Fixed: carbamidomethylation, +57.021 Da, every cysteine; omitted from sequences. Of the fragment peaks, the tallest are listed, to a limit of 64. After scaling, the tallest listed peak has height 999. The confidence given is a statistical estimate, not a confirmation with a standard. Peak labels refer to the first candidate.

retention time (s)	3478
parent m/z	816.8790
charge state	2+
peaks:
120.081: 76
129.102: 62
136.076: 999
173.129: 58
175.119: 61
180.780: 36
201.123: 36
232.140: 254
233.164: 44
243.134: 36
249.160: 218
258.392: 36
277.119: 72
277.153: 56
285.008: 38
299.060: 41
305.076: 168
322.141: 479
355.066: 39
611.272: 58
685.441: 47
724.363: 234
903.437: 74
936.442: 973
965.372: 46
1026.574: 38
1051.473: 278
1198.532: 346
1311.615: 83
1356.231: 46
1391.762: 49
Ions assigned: 120.081 F immonium, 136.076 Y immonium, 175.119 y1, 232.140 y2, 249.160 int YL-CO, 277.153 int YL, 322.141 b3, 611.272 y5, 724.363 y6, 936.442 y8, 1051.473 y9, 1198.532 y10, 1311.615 y11
Proposed peptide: SAYLFDPDIYTDGR
How sure: high, 99%
Mods: none
Chemical formula: C74H105N17O25
Precursor error: -2.0 ppm
Cleavages seen: 8 of 13
Observed mass: 1631.743 Da

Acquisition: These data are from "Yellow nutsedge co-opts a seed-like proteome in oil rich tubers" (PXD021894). The study asks whether oil-rich, desiccation-tolerant tubers of yellow nutsedge accumulate a seed-like proteome. Proteomes of four stages of tuber development, in five replicates, were compared with roots and leaves. A lipid-droplet enriched fraction was also analysed. Conditions of this sample: organism: Cyperus esculentus var. sativus. Peptides were generated by digestion with trypsin. Acquired on Q Exactive HF with HCD.